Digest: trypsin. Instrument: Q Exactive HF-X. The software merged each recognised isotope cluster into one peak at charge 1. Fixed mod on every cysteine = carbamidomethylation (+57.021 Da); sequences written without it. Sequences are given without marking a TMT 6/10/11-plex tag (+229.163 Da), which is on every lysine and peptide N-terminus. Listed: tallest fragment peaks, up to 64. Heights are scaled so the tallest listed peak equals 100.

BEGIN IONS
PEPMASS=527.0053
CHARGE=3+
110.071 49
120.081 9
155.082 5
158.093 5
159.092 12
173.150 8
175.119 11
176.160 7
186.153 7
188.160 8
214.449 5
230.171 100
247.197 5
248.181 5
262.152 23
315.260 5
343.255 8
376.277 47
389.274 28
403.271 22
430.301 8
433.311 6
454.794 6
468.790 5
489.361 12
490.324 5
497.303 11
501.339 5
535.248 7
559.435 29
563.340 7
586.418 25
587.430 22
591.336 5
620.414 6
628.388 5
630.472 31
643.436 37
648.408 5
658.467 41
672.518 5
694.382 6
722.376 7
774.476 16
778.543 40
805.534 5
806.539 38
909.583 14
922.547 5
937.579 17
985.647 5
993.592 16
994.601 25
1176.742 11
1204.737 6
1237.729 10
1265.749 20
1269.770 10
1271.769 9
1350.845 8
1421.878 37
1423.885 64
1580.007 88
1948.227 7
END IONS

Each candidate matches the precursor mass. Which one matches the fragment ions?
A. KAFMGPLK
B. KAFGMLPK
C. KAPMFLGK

Chosen: A (KAFMGPLK). Ion types: b and y; matched: 12 for A, 9 for B and 3 for C.

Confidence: 99%
Interpreted peaks:
120.081	F immonium
230.171	tag ion
376.277	y1
403.271	b3++
468.790	b4++
489.361	y2
497.303	b5++
559.435	a1
586.418	y3
587.430	b1
630.472	a2
643.436	y4
658.467	b2
774.476	y5
805.534	b3
993.592	b5